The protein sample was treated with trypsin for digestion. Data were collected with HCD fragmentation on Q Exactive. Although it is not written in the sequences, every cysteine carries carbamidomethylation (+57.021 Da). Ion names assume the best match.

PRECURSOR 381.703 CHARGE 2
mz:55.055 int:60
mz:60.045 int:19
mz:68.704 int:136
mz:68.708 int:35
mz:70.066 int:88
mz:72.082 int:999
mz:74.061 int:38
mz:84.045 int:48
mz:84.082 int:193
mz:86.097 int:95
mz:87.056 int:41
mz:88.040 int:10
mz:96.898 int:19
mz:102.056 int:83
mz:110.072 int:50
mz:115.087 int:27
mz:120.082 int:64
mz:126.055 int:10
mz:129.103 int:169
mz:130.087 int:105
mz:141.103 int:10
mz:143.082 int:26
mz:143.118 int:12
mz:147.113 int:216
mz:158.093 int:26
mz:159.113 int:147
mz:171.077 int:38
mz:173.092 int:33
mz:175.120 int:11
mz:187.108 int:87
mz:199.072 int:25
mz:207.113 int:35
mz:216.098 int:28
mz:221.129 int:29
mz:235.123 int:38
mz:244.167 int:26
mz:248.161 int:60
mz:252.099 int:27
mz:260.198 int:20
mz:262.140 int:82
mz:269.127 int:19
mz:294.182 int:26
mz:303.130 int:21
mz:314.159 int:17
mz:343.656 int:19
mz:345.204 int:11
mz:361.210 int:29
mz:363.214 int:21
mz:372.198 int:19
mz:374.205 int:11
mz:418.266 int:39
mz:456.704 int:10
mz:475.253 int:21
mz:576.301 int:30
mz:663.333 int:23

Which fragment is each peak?
147.113 -> y1, 262.140 -> y2, 361.210 -> y3, 475.253 -> y4, 576.301 -> y5, 663.333 -> y6, 187.108 -> b2, 129.103 -> y1-H2O, 130.087 -> y1-NH3, 159.113 -> a2, 216.098 -> int TN, 303.130 -> int STN, 60.045 -> immonium S, 72.082 -> immonium V, 74.061 -> immonium T, 84.082 -> immonium K-NH3, 87.056 -> immonium N, 88.040 -> immonium D

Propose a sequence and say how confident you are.
VSTNVDK
Estimated confidence: confident, 99%

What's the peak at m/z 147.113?
The ion y1 accounts for m/z 147.113: the last residue (K), charge 1+.

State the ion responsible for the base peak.
m/z 72.082 is due to immonium V, that is, the immonium ion of valine.

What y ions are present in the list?
y1, y2, y3, y4, y5 and y6.